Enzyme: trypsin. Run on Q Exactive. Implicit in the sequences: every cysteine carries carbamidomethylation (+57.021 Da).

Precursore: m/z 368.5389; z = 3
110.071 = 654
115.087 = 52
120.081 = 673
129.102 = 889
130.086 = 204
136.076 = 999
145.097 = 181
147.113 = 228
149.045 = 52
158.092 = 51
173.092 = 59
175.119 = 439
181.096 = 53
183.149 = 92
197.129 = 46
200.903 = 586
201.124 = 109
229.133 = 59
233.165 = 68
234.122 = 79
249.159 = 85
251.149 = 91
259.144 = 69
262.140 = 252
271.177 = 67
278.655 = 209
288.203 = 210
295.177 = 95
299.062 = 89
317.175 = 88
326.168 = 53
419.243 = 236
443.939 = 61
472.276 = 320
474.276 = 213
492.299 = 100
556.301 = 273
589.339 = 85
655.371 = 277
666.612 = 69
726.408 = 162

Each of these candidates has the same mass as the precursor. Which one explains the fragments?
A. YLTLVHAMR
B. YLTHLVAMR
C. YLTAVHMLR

C

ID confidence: 99%
Assignments: {"110.071": "immonium H", "136.076": "immonium Y", "145.097": "int(TA-CO)", "158.092": "y1-NH3", "173.092": "int(TA)", "175.119": "y1", "249.159": "a2", "259.144": "b2-H2O", "271.177": "y2-NH3", "278.655": "y4++", "288.203": "y2", "419.243": "y3", "556.301": "y4", "655.371": "y5", "726.408": "y6"}